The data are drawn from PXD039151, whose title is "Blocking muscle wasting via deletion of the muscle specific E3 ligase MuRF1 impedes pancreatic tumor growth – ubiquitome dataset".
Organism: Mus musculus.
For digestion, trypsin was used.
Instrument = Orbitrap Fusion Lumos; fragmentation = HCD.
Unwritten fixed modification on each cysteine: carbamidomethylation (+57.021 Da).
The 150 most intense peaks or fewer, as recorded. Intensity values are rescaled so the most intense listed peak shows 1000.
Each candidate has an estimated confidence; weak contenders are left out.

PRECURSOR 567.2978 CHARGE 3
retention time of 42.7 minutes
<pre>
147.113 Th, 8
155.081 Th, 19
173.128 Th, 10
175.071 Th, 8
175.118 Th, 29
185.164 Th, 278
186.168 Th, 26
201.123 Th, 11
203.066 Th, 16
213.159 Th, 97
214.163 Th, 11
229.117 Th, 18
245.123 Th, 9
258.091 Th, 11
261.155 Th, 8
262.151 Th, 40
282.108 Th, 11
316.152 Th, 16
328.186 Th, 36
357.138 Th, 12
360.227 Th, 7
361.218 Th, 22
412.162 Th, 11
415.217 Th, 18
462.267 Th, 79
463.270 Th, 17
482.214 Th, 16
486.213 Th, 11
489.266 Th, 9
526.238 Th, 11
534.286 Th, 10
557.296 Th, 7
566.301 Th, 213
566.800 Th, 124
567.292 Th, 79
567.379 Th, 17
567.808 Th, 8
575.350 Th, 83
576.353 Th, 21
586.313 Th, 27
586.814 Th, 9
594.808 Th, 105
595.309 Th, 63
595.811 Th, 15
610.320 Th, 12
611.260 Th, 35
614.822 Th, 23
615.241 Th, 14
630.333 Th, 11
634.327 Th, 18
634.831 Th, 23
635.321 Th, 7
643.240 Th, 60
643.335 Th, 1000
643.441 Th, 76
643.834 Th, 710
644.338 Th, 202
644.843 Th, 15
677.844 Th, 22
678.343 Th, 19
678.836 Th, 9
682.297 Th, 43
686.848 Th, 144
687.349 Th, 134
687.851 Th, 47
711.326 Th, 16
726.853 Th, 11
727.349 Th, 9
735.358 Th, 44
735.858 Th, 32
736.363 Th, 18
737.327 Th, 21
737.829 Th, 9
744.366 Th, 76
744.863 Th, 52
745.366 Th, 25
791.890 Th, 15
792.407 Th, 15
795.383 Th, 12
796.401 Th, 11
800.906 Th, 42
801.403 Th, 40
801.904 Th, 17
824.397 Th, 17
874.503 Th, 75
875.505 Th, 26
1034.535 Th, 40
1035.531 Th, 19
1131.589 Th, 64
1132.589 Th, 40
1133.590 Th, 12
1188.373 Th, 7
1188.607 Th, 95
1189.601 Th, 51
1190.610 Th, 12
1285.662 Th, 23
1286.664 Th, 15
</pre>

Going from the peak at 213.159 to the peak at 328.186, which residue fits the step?
The gap equals 115.027 and corresponds to aspartate (D), which has a residue mass of 115.027.

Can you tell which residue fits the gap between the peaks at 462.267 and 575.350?
Subtraction gives 113.083, which matches the residue mass of leucine or isoleucine (L/I) (113.084).

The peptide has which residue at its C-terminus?
R (arginine).

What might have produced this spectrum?
VLDSPGPCGK(gg)LTVSR
How sure: secure

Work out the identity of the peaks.
155.081 -> internal PG | 173.128 -> internal TV-CO | 175.071 -> internal DS-CO | 175.118 -> y1 | 185.164 -> a2 | 186.168 -> a2+i | 201.123 -> internal TV | 203.066 -> internal DS | 213.159 -> b2 | 214.163 -> b2+i | 229.117 -> internal LD | 245.123 -> y2-NH3 | 258.091 -> internal PC | 262.151 -> y2 | 328.186 -> b3 | 357.138 -> internal DSPG | 361.218 -> y3 | 412.162 -> internal PGPC | 415.217 -> b4 | 462.267 -> y4 | 463.270 -> y4+i | 557.296 -> y9-H2O(2+) | 567.292 -> precursor(3+) | 575.350 -> y5 | 576.353 -> y5+i | 594.808 -> y10(2+) | 595.309 -> y10(2+)+i | 595.811 -> y10(2+)+2i | 634.327 -> y11-H2O(2+) | 634.831 -> y11-H2O(2+)+i | 643.335 -> y11(2+) | 643.834 -> y11(2+)+i | 644.338 -> y11(2+)+2i | 644.843 -> y11(2+)+3i | 677.844 -> y12-H2O(2+) | 678.343 -> y12-H2O(2+)+i | 686.848 -> y12(2+) | 687.349 -> y12(2+)+i | 687.851 -> y12(2+)+2i | 711.326 -> internal PGPCGK(gg) | 735.358 -> y13-H2O(2+) | 735.858 -> y13-H2O(2+)+i | 736.363 -> y13-H2O(2+)+2i | 744.366 -> y13(2+) | 744.863 -> y13(2+)+i | 745.366 -> y13(2+)+2i | 800.906 -> y14(2+) | 801.403 -> y14(2+)+i | 801.904 -> y14(2+)+2i | 874.503 -> y7 | 875.505 -> y7+i | 1034.535 -> y8 | 1035.531 -> y8+i | 1131.589 -> y9 | 1132.589 -> y9+i | 1133.590 -> y9+2i | 1188.607 -> y10 | 1189.601 -> y10+i | 1190.610 -> y10+2i | 1285.662 -> y11 | 1286.664 -> y11+i

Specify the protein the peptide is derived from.
Titin (Ttn, A2ASS6), residues 30926 to 30940.

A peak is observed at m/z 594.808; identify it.
m/z 594.808 corresponds to y10(2+), i.e. the last 10 residues (GPCGKLTVSR), charge 2+.

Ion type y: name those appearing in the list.
y1, y2, y3, y4, y5, y7, y8, y9, y10, y11, y12, y13 and y14.